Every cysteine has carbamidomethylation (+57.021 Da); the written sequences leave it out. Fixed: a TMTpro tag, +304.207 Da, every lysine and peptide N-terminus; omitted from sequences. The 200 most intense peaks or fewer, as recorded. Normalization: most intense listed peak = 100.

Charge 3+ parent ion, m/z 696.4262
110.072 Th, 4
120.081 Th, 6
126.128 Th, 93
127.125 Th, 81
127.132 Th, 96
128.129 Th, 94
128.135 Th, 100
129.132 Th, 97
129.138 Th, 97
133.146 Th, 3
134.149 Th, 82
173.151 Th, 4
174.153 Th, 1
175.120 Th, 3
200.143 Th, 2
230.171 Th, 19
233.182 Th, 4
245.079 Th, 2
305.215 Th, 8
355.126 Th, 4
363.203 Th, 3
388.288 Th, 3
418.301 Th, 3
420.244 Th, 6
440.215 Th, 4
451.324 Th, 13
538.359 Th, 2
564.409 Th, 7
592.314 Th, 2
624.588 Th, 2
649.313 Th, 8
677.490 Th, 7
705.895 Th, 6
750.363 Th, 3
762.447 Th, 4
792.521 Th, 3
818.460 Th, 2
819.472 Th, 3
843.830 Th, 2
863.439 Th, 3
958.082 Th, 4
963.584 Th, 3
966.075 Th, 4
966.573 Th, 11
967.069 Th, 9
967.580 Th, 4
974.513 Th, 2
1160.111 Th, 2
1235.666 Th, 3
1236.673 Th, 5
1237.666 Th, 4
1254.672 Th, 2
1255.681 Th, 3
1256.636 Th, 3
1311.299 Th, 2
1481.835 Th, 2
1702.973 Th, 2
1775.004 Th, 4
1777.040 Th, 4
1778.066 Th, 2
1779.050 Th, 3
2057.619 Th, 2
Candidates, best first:
#1 DNDTLKDLLK (prob. 99%)
Modifications: only the fixed ones
Formula: C74[13C]21H162N16[15N]6O28
From protein: Golgi reassembly-stacking protein 2 (Gorasp2, Q99JX3)
Protein's organism: Mus musculus
Residues the ladder does not order: N2-D3, L5-K6
Explained peaks: 126.128 -> reporter ion, 127.125 -> reporter ion, 127.132 -> reporter ion, 128.129 -> reporter ion, 128.135 -> reporter ion, 129.132 -> reporter ion, 129.138 -> reporter ion, 133.146 -> reporter ion, 134.149 -> reporter ion, 305.215 -> intact tag, 420.244 -> b1, 451.324 -> y1, 564.409 -> y2, 649.313 -> b3, 677.490 -> y3, 705.895 -> b7^2, 750.363 -> b4, 792.521 -> y4

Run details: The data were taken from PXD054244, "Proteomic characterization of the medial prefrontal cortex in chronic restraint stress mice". The analysed material came from Mus musculus. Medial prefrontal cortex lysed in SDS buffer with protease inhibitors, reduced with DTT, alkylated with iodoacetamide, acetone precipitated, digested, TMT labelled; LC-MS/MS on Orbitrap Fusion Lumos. The sample: material: medial prefrontal cortex. Proteins were subjected to digestion with trypsin. The spectra were recorded on Orbitrap Fusion Lumos.